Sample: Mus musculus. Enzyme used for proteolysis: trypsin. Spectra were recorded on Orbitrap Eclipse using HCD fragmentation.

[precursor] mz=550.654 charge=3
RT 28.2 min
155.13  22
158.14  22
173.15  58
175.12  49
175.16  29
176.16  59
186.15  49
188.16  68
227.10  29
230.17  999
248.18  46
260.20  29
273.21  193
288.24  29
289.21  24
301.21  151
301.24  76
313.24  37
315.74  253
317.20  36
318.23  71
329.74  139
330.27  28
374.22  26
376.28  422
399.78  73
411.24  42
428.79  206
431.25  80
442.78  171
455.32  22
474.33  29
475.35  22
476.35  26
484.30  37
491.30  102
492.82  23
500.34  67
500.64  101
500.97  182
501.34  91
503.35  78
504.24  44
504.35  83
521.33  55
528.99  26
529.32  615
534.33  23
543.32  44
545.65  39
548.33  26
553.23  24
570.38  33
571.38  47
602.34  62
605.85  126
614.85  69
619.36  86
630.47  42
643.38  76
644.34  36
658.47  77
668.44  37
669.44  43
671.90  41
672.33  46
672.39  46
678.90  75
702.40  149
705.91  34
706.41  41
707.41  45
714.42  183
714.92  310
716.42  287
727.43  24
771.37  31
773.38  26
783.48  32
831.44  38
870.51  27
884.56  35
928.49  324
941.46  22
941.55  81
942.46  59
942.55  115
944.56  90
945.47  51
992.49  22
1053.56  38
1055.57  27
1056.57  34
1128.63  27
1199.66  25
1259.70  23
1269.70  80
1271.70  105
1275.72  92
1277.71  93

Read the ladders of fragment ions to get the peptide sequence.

Precursor m/z = 550.654, charge = 3+, neutral mass = 1648.940 Da.

y series | from C-terminus | start H2O + H+ (19.018):
y1 376.28: +357.26 = K(+229.16)
y2 491.30: +115.02 = D
y3 619.36: +128.06 = Q
y 992.49: +373.13 = an open gap
From: last y ion; to: whole peptide (MH+); difference: 657.46 = a gap (could be A + K(+229.16), after taking off the terminal +229.16, in either order)

Stepping through the b ions from the N-terminus, beginning from a proton (1.007):
b1 301.21: +300.20 = A with the terminal +229.16
b2 658.47: +357.26 = K(+229.16)
b4 884.56: +226.09 = a gap (could be E + P, in either order)

b 884.56 plus y 619.36 differs from the neutral mass plus two protons by 147.03 = M(+15.99)

Reading, N- to C-terminus: [TMT6plex]-AK[TMT6plex]{226.09}M[Oxidation]QDK[TMT6plex] (unresolved stretches are given as masses).

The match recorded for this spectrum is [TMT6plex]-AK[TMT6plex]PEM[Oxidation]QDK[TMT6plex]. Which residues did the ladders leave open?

226.09: PE, 226.095 by calculation
Peptide mass: 1648.943 Da (calculated).

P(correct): 99%
Fragment annotation: 230.17 intact tag, 529.32 precursor-64(3+), 376.28 y1, 928.49 y6-64, 273.21 a1, 442.78 b4(2+), 301.21 b1, 702.40 y4-64, 329.74 b2(2+), 491.30 y2, 619.36 y3, 658.47 b2, 602.34 y3-17, 630.47 a2, 831.44 y5-64, 884.56 b4, 992.49 y6